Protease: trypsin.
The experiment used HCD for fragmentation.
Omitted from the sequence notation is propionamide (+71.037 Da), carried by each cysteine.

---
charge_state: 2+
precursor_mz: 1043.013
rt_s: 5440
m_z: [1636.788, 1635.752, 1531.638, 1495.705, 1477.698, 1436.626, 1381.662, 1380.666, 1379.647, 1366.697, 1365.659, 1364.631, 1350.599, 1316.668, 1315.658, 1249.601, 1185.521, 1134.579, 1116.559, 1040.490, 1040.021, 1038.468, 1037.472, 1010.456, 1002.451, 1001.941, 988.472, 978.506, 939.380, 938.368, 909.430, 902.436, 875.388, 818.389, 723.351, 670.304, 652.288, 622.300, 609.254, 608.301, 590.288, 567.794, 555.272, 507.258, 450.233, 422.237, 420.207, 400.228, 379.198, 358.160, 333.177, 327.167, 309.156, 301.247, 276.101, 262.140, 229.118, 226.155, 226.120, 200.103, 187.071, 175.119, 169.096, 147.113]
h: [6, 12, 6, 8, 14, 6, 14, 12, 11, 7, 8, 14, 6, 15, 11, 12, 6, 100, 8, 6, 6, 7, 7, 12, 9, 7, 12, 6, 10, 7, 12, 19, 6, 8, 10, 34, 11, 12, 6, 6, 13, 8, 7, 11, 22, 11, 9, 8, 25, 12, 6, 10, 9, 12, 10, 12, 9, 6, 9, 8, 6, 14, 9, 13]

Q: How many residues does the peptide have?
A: It has 20 residues.

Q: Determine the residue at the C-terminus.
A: Lysine, symbol K.

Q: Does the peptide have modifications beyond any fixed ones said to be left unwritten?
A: Yes, namely cyclisation to pyroglutamate on the N-terminus.

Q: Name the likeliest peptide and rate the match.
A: [Gln->pyro-Glu]-QGLPAGTLDDPKWTTTSADK
How sure: 99%
Lower-ranked matches: nothing close

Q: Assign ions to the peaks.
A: {"147.113": "y1", "169.096": "internal-PA", "187.071": "internal-AD", "226.120": "internal-PAG", "226.155": "internal-PK", "229.118": "internal-LD", "262.140": "y2", "327.167": "internal-PAGT", "333.177": "y3", "379.198": "b4", "420.207": "y4", "422.237": "a5", "450.233": "b5", "507.258": "b6", "567.794": "y10^2", "590.288": "b7-H2O", "608.301": "b7", "622.300": "y6", "723.351": "y7", "818.389": "y15^2", "902.436": "y17^2", "909.430": "y8", "1116.559": "y10-H2O", "1134.579": "y10", "1249.601": "y11", "1364.631": "y12", "1477.698": "y13"}

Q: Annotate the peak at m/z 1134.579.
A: That peak, m/z 1134.579, is y10: the last 10 residues (PKWTTTSADK), charge 1+.